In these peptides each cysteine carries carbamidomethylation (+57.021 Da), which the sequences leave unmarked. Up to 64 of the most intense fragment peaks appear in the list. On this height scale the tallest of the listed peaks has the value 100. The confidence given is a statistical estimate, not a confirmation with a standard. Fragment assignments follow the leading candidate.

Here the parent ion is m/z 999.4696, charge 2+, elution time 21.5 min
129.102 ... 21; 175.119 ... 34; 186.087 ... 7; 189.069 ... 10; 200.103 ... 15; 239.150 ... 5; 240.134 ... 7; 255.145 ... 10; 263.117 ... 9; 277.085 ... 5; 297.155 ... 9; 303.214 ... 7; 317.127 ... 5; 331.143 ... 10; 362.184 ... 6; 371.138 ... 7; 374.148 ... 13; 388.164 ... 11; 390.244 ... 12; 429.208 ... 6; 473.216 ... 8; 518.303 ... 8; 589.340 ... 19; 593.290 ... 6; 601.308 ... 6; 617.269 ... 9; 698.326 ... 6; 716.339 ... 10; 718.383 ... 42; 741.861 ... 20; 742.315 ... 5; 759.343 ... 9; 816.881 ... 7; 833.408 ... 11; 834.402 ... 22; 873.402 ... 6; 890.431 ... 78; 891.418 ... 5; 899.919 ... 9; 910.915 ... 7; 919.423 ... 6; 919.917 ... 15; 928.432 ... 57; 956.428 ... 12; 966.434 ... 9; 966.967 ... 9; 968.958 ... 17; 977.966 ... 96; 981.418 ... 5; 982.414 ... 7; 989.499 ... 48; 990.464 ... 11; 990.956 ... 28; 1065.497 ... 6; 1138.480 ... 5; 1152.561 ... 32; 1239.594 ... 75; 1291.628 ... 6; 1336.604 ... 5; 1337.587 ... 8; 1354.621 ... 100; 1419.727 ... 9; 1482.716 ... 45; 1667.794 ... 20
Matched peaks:
y1 +R	175.119
y2 +K	303.214
y3 +S	390.244
y4 +Q	518.303
y5 +A	589.340
y6 +E	718.383
y7 +D	833.408
y8 +G	890.431
y9 +V	989.499
y10 +Y	1152.561
y11 +S	1239.594
y12 +D	1354.621
y13 +K	1482.716
y13^2+	741.861
y15 +GQ	1667.794
y15^2+	834.402
y16^2+ +M	899.919
y17^2+ +G	928.432
b2 +(+43.01)-VG	200.103
b3 +M	331.143
b4 +G	388.164
b7 +QKD	759.343
y8-NH3	873.402
y12-H2O	1336.604
y12-NH3	1337.587
y17-H2O^2+	919.423
y17-NH3^2+	919.917
b7-NH3	742.315
parent-H2O^2+	990.464
parent-NH3^2+	990.956
internal GQ	186.087
internal GM	189.069
internal MGQ	317.127
internal GMGQ	374.148
internal GQKD	429.208
Candidates:
#1 (+43.01)-VGMGQKDSYVGDEAQSKR 0.99
PTMs: carbamylation on the N-terminus
Chemical formula: C81H132N26O31S
Calculated monoisotopic mass: 1996.9273 Da
Mass error: -1.3 ppm
Observed mass: 1996.925 Da
Order taken from the database: none

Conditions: The analysed material came from Homo sapiens. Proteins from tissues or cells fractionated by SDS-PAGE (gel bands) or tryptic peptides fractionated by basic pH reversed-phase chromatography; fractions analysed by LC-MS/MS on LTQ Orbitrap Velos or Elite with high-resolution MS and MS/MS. Precursors were fragmented using HCD.